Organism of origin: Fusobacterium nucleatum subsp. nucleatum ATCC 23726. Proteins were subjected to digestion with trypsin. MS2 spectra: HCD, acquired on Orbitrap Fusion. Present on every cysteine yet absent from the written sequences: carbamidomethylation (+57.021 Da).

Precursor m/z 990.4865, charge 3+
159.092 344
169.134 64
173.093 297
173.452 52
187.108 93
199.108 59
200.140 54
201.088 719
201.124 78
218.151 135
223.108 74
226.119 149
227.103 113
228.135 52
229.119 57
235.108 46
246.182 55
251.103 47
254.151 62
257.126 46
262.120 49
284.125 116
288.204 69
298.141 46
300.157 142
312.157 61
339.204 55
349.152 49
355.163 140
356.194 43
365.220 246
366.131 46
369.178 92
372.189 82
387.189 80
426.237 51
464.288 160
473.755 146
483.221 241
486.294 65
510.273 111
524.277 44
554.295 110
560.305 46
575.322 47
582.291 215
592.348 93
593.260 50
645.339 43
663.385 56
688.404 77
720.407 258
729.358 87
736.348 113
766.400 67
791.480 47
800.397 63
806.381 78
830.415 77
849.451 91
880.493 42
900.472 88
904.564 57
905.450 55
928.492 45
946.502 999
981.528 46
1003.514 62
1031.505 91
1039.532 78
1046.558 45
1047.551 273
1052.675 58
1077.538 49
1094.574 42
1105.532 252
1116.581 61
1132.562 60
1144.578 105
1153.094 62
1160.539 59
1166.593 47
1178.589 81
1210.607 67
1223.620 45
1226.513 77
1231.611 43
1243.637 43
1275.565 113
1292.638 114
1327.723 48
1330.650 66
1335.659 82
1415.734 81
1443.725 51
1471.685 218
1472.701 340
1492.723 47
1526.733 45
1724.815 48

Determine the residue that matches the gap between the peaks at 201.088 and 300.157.
With a residue mass of 99.068, valine (V) matches the gap of 99.069.

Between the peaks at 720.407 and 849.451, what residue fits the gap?
Spacing 129.044 -> glutamate (E), residue mass 129.043.

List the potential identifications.
AEVSYDNLGRPQISFNMTPEGAQVFAK
Match confidence: secure, 99%

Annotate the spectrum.
218.151  y2
365.220  y3
464.288  y4
592.348  y5
663.385  y6
720.407  y7
849.451  y8
946.502  y9
473.755  y9^2
1047.551  y10
524.277  y10^2
1178.589  y11
1292.638  y12
1526.733  y14
1039.532  y19^2
1153.094  y21^2
1210.607  y22^2
1335.659  y24^2
201.088  b2
300.157  b3
387.189  b4
1105.532  b10
1330.650  b12
1443.725  b13
200.140  y2-H2O
201.124  y2-NH3
575.322  y5-NH3
928.492  y9-H2O
1144.578  y21-NH3^2
369.178  b4-H2O
830.415  b15-H2O^2
173.093  a2
1077.538  a10
1415.734  a13
187.108  int. VS
199.108  int. TP
223.108  int. SY-CO
226.119  int. PQ
227.103  int. PE
228.135  int. NL
229.119  int. EV
235.108  int. SF
251.103  int. SY
257.126  int. GAQ
262.120  int. FN
284.125  int. PEG
339.204  int. PQI
349.152  int. SFN
355.163  int. PEGA
356.194  int. GAQV
366.131  int. SYD
426.237  int. PQIS
483.221  int. PEGAQ
582.291  int. PEGAQV

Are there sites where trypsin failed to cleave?
Zero.

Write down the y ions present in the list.
y2, y3, y4, y5, y6, y7, y8, y9, y10, y11, y12, y14, y19, y21, y22 and y24.

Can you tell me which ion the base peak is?
The ion observed at m/z 946.502 is y9. It represents the last 9 residues (PEGAQVFAK), charge 1+.